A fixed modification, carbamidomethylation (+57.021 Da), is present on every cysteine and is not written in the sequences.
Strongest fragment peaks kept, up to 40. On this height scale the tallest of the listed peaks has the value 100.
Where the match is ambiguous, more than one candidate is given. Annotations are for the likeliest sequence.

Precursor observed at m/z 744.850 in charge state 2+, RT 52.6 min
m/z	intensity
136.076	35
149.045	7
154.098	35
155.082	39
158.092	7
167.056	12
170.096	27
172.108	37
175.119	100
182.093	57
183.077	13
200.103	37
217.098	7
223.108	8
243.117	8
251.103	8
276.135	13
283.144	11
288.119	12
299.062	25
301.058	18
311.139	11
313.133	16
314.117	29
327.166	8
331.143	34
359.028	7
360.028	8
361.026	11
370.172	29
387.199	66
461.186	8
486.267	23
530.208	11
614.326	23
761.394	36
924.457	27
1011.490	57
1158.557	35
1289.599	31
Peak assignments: 175.119 [y1+]; 387.199 [y3+]; 486.267 [y4+]; 614.326 [y5+]; 761.394 [y6+]; 924.457 [y7+]; 1011.490 [y8+]; 1158.557 [y9+]; 1289.599 [y10+]; 200.103 [b2+]; 331.143 [b3+]; 158.092 [y1-NH3+]; 370.172 [y3-NH3+]; 182.093 [b2-H2O+]; 183.077 [b2-NH3+]; 313.133 [b3-H2O+]; 314.117 [b3-NH3+]; 461.186 [b4-NH3+]; 172.108 [a2+]; 223.108 [internal-SY-CO]; 251.103 [internal-SY]; 276.135 [internal-FQ]; 283.144 [internal-YF-CO]; 311.139 [internal-YF]; 136.076 [immonium Y]
Top candidate: QAMFSYFQVPDR
Estimated confidence: 0.99
Alternatives: nothing close
PTMs: none
Explained intensity: 76%
Bond coverage: 9 of 11
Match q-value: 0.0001
Protein match: N-acetyl-D-glucosamine kinase (NAGK, A0A3Q2HGK0)
Residues: 301-312
Taxon: Equus caballus
Neutral mass: 1487.685 Da
Order not shown by the fragments: Q1-A2, P10-D11

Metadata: The analysed material came from Equus caballus. Sample details: material: synovial fluid; health: healthy; collection: post mortem, abattoir; extract: ProteoMiner low-abundance protein enrichment, on-bead tryptic digest. The protease here was trypsin. The data come from Q Exactive.